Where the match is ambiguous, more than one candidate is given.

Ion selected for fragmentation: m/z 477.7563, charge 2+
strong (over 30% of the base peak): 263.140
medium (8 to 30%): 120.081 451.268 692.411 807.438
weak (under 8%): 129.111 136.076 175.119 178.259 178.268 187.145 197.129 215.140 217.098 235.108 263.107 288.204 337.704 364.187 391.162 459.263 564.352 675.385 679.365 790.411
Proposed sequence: FDQIYIR, 99%
Modified residues: none; Chemical formula: C45H67N11O12; Calculated monoisotopic mass: 953.4971 Da; Bond coverage: 6 of 6; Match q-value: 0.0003; Species: Rhizobium etli; Residues the ladder does not order: none
Matched peaks: imm(F) 120.081; imm(Y) 136.076; y1 175.119; a2 235.108; b2 263.107; y2 288.204; b3 391.162; y3 451.268; y4 564.352; y5-NH3 675.385; y5 692.411; y6-NH3 790.411; y6 807.438

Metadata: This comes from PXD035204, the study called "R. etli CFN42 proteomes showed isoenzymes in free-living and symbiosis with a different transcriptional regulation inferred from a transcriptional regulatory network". Sample from Rhizobium etli CFN 42. Digested with trypsin. Recorded with HCD fragmentation (instrument: LTQ).